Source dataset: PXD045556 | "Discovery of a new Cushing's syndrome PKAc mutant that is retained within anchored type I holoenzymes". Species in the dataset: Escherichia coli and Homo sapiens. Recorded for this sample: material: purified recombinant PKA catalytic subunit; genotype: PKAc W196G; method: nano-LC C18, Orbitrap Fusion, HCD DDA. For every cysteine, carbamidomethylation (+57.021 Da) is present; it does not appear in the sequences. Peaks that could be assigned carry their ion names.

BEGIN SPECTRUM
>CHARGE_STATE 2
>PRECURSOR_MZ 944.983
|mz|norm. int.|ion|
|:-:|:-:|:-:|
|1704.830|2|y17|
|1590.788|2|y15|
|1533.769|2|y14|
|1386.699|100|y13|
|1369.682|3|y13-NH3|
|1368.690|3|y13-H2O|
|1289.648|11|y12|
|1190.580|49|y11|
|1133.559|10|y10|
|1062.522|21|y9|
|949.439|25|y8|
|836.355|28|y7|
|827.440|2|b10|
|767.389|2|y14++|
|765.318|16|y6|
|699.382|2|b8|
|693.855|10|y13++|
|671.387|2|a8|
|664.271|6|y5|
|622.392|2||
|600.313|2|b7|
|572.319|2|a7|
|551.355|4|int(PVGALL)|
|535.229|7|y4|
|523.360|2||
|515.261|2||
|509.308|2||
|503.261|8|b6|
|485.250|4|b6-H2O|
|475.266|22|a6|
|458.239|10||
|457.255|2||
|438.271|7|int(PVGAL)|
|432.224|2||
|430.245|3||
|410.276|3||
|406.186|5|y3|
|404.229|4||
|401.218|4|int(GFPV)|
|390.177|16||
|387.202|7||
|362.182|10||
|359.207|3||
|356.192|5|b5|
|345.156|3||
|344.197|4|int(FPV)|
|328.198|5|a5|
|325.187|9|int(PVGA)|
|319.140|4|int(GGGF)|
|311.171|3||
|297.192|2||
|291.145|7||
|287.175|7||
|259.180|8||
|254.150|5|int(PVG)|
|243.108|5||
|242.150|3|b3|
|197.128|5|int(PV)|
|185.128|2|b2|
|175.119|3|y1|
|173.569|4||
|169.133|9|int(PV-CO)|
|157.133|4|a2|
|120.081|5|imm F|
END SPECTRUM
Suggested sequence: ALGGGFPVGALLATEECAR - 0.99
Mods: only the fixed ones; Molecular formula: C82H133N23O26S; Bonds covered: 16 of 18; Neutral mass: 1887.951 Da; Stretches of unproven order: A1-L2, C17-A18